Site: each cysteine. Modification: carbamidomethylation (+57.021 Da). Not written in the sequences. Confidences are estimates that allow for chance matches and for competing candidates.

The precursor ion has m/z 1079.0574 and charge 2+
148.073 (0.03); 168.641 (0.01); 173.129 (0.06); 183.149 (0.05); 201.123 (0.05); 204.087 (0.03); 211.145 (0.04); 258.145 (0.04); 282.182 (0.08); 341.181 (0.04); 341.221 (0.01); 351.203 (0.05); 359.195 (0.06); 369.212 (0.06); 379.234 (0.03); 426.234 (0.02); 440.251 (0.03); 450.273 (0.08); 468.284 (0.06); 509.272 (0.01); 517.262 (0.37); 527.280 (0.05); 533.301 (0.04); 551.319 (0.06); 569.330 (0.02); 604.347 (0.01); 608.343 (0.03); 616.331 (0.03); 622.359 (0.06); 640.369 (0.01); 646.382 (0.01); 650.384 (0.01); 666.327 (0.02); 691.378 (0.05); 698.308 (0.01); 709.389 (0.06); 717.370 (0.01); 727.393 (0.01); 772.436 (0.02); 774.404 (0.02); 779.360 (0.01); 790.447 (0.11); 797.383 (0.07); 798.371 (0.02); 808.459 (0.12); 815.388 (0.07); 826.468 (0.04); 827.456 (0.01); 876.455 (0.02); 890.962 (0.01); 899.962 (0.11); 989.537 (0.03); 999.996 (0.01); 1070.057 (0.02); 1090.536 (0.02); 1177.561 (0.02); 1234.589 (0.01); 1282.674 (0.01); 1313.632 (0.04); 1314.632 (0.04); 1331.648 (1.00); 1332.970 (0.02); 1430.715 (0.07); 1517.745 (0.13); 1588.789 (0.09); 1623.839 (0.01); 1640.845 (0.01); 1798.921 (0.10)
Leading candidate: TVGTPIASVPGSTNTGTVPGSEK, probability 0.99
Chemical formula: C91H153N25O35; Mass error: +1.9 ppm; Intensity explained: 77%; Bond coverage: 15 of 22; Protein's organism: Mus musculus; Precursor neutral mass: 2156.100 Da; Order not shown by the fragments: T1-V2, P5-I6, T13-N14, P19-K23
Peak annotations:
173.129 → a(2)
183.149 → internal PI-CO
201.123 → b(2)
211.145 → internal PI
258.145 → b(3)
282.182 → internal PIA
341.181 → b(4)-H2O
359.195 → b(4)
369.212 → internal GTPI
468.284 → internal PIASV
517.262 → y(5)
551.319 → b(6)-H2O
569.330 → b(6)
616.331 → y(6)
622.359 → b(7)-H2O
640.369 → b(7)
666.327 → y(14)^2
709.389 → b(8)-H2O
717.370 → y(7)
727.393 → b(8)
774.404 → y(8)
808.459 → b(9)-H2O
826.468 → b(9)
890.962 → y(19)-H2O^2
899.962 → y(19)^2
1070.057 → prec-H2O^2
1090.536 → y(11)
1177.561 → y(12)
1234.589 → y(13)
1282.674 → b(14)
1313.632 → y(14)-H2O
1314.632 → y(14)-NH3
1331.648 → y(14)
1430.715 → y(15)
1517.745 → y(16)
1588.789 → y(17)
1623.839 → b(18)-NH3
1640.845 → b(18)
1798.921 → y(19)

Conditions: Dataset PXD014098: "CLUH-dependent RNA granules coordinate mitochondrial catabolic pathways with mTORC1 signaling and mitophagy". Derived from Mus musculus. The sample: material: primary hepatocytes; genotype: liver-specific Cluh knockout. The protease here was trypsin. Tandem mass spectra were obtained on Q Exactive by means of HCD fragmentation.